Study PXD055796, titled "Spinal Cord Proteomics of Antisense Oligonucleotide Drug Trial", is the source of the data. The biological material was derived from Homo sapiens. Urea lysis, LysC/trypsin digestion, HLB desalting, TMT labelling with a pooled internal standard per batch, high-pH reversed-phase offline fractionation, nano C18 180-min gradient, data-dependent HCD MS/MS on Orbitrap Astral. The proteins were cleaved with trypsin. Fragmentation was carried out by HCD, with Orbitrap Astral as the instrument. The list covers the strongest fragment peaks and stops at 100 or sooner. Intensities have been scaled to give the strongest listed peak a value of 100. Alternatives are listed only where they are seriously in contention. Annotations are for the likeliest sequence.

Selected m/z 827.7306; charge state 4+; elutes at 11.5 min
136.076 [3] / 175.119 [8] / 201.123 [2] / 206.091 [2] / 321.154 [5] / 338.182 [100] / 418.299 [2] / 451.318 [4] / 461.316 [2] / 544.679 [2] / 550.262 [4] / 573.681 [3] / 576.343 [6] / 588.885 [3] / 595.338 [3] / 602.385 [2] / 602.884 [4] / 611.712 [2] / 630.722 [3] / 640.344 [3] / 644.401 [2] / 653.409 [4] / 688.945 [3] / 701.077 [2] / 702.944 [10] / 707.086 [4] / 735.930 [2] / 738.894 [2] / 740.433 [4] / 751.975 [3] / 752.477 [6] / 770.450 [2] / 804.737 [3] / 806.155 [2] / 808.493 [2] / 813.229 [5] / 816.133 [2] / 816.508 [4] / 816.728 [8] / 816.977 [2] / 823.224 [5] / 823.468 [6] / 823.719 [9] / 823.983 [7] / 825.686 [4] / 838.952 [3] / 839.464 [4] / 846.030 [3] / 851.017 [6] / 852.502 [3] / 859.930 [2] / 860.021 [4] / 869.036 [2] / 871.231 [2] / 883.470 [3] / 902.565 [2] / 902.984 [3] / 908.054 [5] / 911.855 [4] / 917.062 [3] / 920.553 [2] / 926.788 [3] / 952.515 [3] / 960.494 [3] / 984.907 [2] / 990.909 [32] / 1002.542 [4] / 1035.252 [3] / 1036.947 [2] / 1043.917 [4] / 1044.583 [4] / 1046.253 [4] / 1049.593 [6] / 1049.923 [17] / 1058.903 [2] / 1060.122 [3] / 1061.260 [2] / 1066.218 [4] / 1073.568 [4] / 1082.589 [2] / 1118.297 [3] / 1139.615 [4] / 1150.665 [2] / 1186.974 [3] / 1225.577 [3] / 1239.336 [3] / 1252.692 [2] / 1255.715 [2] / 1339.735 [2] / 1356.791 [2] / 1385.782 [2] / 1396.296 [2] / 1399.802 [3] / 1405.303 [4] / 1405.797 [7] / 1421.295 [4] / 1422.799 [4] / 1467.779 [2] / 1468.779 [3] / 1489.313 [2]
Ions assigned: y(2) (338.182), b(22)^3 (990.909), b(7)^2 (702.944), p-17^4 13C (823.719), y(1) (175.119), b(8)^2 (752.477), b(2) (576.343), b(10)-18^2 (851.017), p-17^4 (823.468), p-18^4 (823.224), y(2)-17 (321.154), b(11)-17^2 (908.054), b(5)^2 (602.884), b(9)^2 (816.508), y(4) (550.262), b(10)^2 (860.021), b(14)^3 (707.086), b(6)^2 (653.409), y(9)-17 (1073.568), y(16)^2 (902.984), y(15)^2 (838.952), y(17)^2 (952.515), imm(Y) (136.076), y(10)^2 (595.338), b(10)^3 (573.681), y(8)-17 (960.494), b(14)^2 (1060.122), b(6)-18^2 (644.401), y(13)^2 (738.894), internal VT (201.123), b(1) (461.316), b(9)^3 (544.679)
First choice: [+304.2071]-RDK[+304.2071]PVTVVQSIGTEVIGTLRPDYR (confident, 99%)
Elemental formula: C134[13C]14H249N37[15N]4O43 | Mass error: +0.7 ppm | Matched intensity: 54% | Source protein: Hepatic and glial cell adhesion molecule (HEPACAM, Q14CZ8) | Position in protein: 73-96 | Taxon: Homo sapiens | Observed mass: 3306.893 Da